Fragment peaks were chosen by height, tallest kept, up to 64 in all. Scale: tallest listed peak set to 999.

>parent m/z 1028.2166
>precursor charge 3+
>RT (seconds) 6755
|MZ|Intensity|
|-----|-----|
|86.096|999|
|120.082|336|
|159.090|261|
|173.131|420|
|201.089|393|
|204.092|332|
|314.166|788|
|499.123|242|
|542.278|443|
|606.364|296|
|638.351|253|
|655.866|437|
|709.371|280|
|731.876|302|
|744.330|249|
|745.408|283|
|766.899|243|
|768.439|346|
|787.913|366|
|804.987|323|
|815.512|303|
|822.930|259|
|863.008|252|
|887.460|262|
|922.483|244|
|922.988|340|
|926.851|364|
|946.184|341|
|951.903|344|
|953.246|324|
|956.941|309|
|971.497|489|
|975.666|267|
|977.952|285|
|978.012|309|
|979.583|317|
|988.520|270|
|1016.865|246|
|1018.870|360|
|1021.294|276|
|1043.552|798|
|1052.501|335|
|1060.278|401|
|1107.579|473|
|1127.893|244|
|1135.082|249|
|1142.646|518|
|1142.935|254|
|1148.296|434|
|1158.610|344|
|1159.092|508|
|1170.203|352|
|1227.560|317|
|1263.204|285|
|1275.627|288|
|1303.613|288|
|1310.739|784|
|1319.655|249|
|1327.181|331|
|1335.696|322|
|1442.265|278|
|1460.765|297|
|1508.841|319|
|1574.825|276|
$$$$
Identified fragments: 815.512 y8; 1142.646 y11 +PTE; 1310.739 y13 +PA; 655.866 y13^2; 1508.841 y15 +PT; 1043.552 y20^2; 1107.579 y21^2 +Q; 1335.696 y25^2; 201.089 b2 +AE; 314.166 b3 +I; 542.278 b5 +VE; 768.439 b7 +LI; 1460.765 b13; 1574.825 b14 +N; 978.012 y19-18^2; 1327.181 y25-17^2; 86.096 L/I immonium
Sequence: AEIVELITQLEAQNPTPAPTEALSLLNGK, carrying a sodium ion in place of a proton (+21.982 Da) at an undetermined site 40%
Measured neutral mass: 3081.628 Da

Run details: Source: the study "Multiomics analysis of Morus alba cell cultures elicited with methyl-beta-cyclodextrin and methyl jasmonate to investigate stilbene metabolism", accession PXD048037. The sample originates from Morus alba. Sample conditions: material: suspension culture cells; extract: total protein, phenol extraction, tryptic digest; time: 72 h. Digest: trypsin. Spectra from 6550 iFunnel Q-TOF LC/MS, fragmentation method CID.